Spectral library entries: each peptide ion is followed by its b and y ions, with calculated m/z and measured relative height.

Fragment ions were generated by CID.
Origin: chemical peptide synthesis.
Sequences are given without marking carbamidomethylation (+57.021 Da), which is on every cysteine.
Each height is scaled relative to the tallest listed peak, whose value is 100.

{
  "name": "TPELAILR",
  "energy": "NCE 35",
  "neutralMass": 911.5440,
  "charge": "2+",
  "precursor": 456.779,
  "mz": [175.119,199.108,288.203,328.150,357.729,401.287,406.255,441.234,472.324,512.271,585.408,625.356,714.451,738.440,811.504],
  "intensity": [6,14,21,14,2,19,100,12,44,6,31,3,31,1,3],
  "assignment": ["y1","b2","y2","b3","y6^2","y3","y7^2","b4","y4","b5","y5","b6","y6","b7","y7"]
}

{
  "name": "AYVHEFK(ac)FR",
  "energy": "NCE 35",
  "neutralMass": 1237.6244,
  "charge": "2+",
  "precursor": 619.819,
  "mz": [235.108,322.187,334.176,453.235,471.235,492.293,502.769,584.301,600.278,639.361,747.346,768.404,905.463,917.452,1004.531,1064.520],
  "intensity": [10,6,2,100,14,11,51,10,21,45,6,67,50,7,9,4],
  "assignment": ["b2","y2","b3","y6^2","b4","y3","y7^2","y8^2","b5","y4","b6","y5","y6","b7","y7","b8"]
}

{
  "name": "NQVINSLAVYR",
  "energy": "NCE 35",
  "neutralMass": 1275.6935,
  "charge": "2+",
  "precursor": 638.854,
  "mz": [243.109,338.182,342.177,437.251,455.261,508.288,517.803,569.304,581.833,621.372,656.336,708.404,769.420,822.447,840.457,935.531,939.526,1034.599,1102.589],
  "intensity": [36,41,55,22,23,30,1,8,5,31,4,20,9,64,9,100,23,85,6],
  "assignment": ["b2","y2","b3","y3","b4","y4","y9^2","b5","y10^2","y5","b6","y6","b7","y7","b8","y8","b9","y9","b10"]
}

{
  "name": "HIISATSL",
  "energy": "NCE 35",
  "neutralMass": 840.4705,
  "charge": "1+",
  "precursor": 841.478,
  "mz": [251.150,320.182,364.234,391.219,451.266,478.251,522.303,591.335,623.351,704.419,710.383],
  "intensity": [17,4,44,12,19,2,57,46,100,6,98],
  "assignment": ["b2","y3","b3","y4","b4","y5","b5","y6","b6","y7","b7"]
}

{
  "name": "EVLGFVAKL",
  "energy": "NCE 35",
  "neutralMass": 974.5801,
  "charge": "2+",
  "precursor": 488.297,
  "mz": [229.118,260.197,331.234,342.202,374.242,399.224,422.750,423.776,430.302,546.292,577.371,634.392,645.361,716.398,747.476,844.493],
  "intensity": [17,32,49,9,52,4,58,25,100,6,16,65,5,30,40,32],
  "assignment": ["b2","y2","y3","b3","y7^2","b4","b8^2","y8^2","y4","b5","y5","y6","b6","b7","y7","b8"]
}

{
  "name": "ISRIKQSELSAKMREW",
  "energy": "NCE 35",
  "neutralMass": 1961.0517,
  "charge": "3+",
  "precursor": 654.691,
  "mz": [201.123,205.097,311.144,334.140,357.224,363.735,375.192,407.251,410.710,454.226,470.309,471.772,490.241,510.768,528.314,571.830,575.290,598.404,607.349,618.806,621.281,671.396,682.835,726.462,736.916,746.882,749.376,803.424,813.494,814.967,820.413,879.488,881.475,907.445,924.991,942.537,1020.530,1055.621,1142.653,1149.572,1213.690,1236.604],
  "intensity": [1,5,1,2,14,6,7,5,8,36,12,15,19,48,38,14,10,36,12,15,79,27,7,17,13,7,69,20,16,15,64,10,5,100,10,50,26,14,2,3,6,3],
  "assignment": ["b2","y1","y4^2","y2","b3","b6^2","y5^2","b7^2","y6^2","y7^2","b4","b8^2","y3","y8^2","b9^2","b10^2","y9^2","b5","b11^2","y10^2","y4","b12^2","y11^2","b6","b13^2","y12^2","y5","y13^2","b7","b14^2","y6","b15^2","y14^2","y7","y15^2","b8","y8","b9","b10","y9","b11","y10"]
}

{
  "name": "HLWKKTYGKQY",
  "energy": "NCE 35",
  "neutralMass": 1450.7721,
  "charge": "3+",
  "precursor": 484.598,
  "mz": [182.081,251.150,283.166,310.140,329.663,347.213,380.187,397.737,437.230,438.235,444.235,495.256,507.780,508.282,565.325,571.827,601.322,635.856,657.864,658.320,693.419,759.367,887.462],
  "intensity": [15,24,2,4,1,40,15,11,8,6,15,7,2,4,15,51,26,100,15,34,4,15,3],
  "assignment": ["y1","b2","b4^2","y2","y5^2","b5^2","y6^2","b6^2","b3","y3","y7^2","y4","b8^2","y8^2","b4","b9^2","y9^2","b10^2","y10^2","y5","b5","y6","y7"]
}

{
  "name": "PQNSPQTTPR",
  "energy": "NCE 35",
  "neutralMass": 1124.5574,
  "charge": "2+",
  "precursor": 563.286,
  "mz": [175.119,226.119,272.172,340.162,350.193,373.219,427.194,474.267,514.760,524.246,602.326,652.305,699.378,753.353,786.410,854.400,900.453,1028.512],
  "intensity": [3,35,22,16,3,11,22,9,11,2,3,4,81,2,32,5,100,3],
  "assignment": ["y1","b2","y2","b3","y6^2","y3","b4","y4","y9^2","b5","y5","b6","y6","b7","y7","b8","y8","y9"]
}

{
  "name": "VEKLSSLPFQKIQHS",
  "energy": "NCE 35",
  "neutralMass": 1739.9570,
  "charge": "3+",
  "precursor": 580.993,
  "mz": [229.118,243.109,306.677,357.213,370.706,371.167,379.226,427.753,444.240,470.297,484.251,492.767,501.287,549.309,557.329,565.316,592.825,612.346,629.364,636.341,644.361,685.906,692.883,740.405,749.935,756.930,757.445,818.464,821.452,854.498,887.473,984.526,1001.567,1129.625,1271.674],
  "intensity": [9,9,2,9,5,6,4,17,6,33,38,56,11,14,13,3,7,15,3,57,4,9,100,14,29,56,89,36,15,2,7,20,2,3,2],
  "assignment": ["b2","y2","y5^2","b3","y6^2","y3","b7^2","b8^2","y7^2","b4","y4","y8^2","b9^2","y9^2","b5","b10^2","y10^2","y5","b11^2","y11^2","b6","b12^2","y12^2","y6","b13^2","y13^2","b7","b14^2","y14^2","b8","y7","y8","b9","b10","y11"]
}

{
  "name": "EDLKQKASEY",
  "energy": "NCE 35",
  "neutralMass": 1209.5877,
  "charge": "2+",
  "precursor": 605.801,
  "mz": [182.081,245.077,311.124,398.156,427.224,450.743,469.193,483.766,515.264,541.280,597.288,614.314,725.346,742.409,813.446,853.441,900.479,966.525,1029.521],
  "intensity": [1,2,2,3,4,2,2,47,8,5,100,2,12,2,3,6,2,1,1],
  "assignment": ["y1","b2","y2","y3","y7^2","b8^2","y4","y8^2","b9^2","y9^2","y5","b5","y6","b6","b7","y7","b8","y8","b9"]
}

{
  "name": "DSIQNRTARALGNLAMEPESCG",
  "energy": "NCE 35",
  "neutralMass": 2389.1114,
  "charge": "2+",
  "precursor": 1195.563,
  "mz": [549.197,699.366,714.353,755.908,791.426,856.947,916.941,921.468,969.994,973.962,1034.516,1042.539,1094.534,1138.050,1158.047,1164.466,1504.688,1575.725,1676.773],
  "intensity": [8,1,1,1,2,4,2,31,1,2,17,1,2,100,4,2,1,2,2],
  "assignment": ["y5","b13^2","b6","b14^2","b15^2","b16^2","y17^2","b17^2","b18^2","y18^2","b19^2","b9","y20^2","y21^2","b21^2","y11","y14","y15","y16"]
}

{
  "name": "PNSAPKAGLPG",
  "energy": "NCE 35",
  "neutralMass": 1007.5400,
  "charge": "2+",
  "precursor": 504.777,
  "mz": [173.092,212.103,271.668,286.176,298.164,299.135,320.195,343.198,355.713,362.193,370.172,399.229,414.235,418.735,456.251,467.225,542.330,595.320,639.382,666.357,710.420,723.378,797.452,836.462,911.495],
  "intensity": [45,14,2,2,2,11,3,2,2,2,21,6,3,7,23,34,2,3,60,5,16,2,29,100,5],
  "assignment": ["y2","b2","y6^2","y3","b6^2","b3","y7^2","y4","y8^2","b8^2","b4","y9^2","y5","b9^2","y10^2","b5","y6","b6","y7","b7","y8","b8","y9","b9","y10"]
}

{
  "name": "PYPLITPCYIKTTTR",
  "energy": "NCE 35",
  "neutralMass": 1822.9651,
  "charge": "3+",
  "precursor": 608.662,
  "mz": [261.123,521.771,570.298,584.344,620.821,677.363,733.905,782.445],
  "intensity": [8,48,2,1,4,6,1,100],
  "assignment": ["b2","y8^2","y9^2","b5","y10^2","y11^2","y12^2","b7"]
}